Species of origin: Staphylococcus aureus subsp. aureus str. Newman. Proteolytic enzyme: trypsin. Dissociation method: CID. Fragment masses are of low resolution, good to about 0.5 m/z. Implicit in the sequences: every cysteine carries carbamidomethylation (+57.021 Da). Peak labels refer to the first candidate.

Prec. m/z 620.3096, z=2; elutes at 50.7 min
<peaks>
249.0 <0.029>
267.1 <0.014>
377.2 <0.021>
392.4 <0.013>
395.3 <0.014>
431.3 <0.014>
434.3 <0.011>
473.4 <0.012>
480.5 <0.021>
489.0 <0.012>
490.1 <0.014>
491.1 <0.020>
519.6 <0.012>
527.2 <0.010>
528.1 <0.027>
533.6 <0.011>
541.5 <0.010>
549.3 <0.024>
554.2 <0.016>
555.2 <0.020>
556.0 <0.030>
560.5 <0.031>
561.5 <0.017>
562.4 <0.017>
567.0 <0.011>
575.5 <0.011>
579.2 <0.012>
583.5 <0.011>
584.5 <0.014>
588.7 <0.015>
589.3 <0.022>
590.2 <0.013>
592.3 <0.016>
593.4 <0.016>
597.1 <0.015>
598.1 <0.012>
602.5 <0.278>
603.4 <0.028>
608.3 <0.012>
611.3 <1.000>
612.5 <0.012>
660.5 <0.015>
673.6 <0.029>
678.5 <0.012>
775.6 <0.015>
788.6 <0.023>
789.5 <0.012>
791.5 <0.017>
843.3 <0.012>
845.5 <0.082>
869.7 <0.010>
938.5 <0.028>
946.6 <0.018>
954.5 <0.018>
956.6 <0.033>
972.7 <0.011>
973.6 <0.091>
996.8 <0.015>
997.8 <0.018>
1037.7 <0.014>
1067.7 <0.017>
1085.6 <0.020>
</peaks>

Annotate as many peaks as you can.
y4 560.5, y5 +L 673.6, y6 +D 788.6, y7 +G 845.5, y8 +Q 973.6, y9^2 +H 556.0, y8-NH3 956.6, b3-H2O 377.2, b5-H2O 549.3, p-H2O^2 611.3, y6 isotope 789.5

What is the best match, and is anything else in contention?
EHQGDLEYLK(+8), 0.99

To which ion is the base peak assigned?
m/z 611.3 represents p-H2O^2, namely the whole peptide after loss of water.

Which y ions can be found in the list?
y4, y5, y6, y7, y8 and y9.